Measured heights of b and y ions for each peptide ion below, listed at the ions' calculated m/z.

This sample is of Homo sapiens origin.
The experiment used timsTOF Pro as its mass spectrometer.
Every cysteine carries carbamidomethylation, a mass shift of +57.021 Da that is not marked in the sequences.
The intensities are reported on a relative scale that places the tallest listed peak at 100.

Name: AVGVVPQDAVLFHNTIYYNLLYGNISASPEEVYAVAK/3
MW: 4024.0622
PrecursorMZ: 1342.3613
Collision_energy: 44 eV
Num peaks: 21
327.203 12 b_4
426.271 71 b_5
551.319 43 y_5
650.387 48 y_6
651.382 27 b_7
766.409 36 b_8
837.446 56 b_9
936.515 45 b_10
1005.525 100 y_9
1019.528 54 y_19²⁺
1092.557 32 y_10
1163.594 37 y_11
1196.667 55 b_12
1239.134 48 y_22²⁺
1246.155 27 b_22²⁺
1250.626 42 y_12
1346.679 16 y_24²⁺
1388.229 36 b_25²⁺
1467.263 14 b_27²⁺
1477.753 44 y_14
1510.779 34 b_28²⁺

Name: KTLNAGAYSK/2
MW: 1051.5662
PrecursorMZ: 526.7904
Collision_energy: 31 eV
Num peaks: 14
230.150 55 b_2
397.208 35 y_3
457.277 52 b_4
468.245 61 y_4
525.267 35 y_5
528.314 29 b_5
585.336 21 b_6
596.304 36 y_6
656.373 27 b_7
710.347 49 y_7
819.436 35 b_8
823.431 100 y_8
906.468 36 b_9
924.479 25 y_9

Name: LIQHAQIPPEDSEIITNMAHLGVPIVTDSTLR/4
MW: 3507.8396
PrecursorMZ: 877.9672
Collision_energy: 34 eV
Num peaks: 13
396.217 62 y_7²⁺
402.740 94 b_7²⁺
501.285 100 y_9²⁺
691.389 39 b_6
692.357 49 y_6
786.407 59 b_14²⁺
791.426 39 y_7
804.473 32 b_7
912.985 69 y_17²⁺
1001.563 31 y_9
1100.631 31 y_10
1205.115 6 b_22²⁺
1256.142 39 y_23²⁺

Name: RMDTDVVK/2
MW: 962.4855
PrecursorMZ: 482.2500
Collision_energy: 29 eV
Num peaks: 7
345.250 64 y_3
403.176 57 b_3
504.223 50 b_4
619.250 53 b_5
718.319 100 b_6
807.392 51 y_7
817.387 30 b_7

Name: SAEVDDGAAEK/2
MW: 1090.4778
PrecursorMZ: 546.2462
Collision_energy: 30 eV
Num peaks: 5
475.251 52 y_5
590.278 100 y_6
705.305 73 y_7
804.373 59 y_8
816.337 55 b_9

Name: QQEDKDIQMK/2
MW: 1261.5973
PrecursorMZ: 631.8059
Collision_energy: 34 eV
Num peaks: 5
278.153 74 y_2
519.296 40 y_4
744.316 61 b_6
762.418 100 y_6
1006.487 34 y_8

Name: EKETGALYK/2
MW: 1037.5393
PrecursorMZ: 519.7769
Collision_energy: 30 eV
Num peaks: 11
310.176 26 y_2
387.187 34 b_3
423.260 26 y_3
488.235 11 b_4
494.297 21 y_4
551.319 25 y_5
652.366 17 y_6
729.378 19 b_7
781.409 100 y_7
892.441 33 b_8
909.504 28 y_8

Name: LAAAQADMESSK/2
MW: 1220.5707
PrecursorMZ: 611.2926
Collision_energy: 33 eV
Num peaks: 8
450.219 100 y_4
581.260 64 y_5
696.287 83 y_6
767.324 62 y_7
895.383 35 y_8
966.420 36 y_9
1037.457 17 y_10
1108.494 38 y_11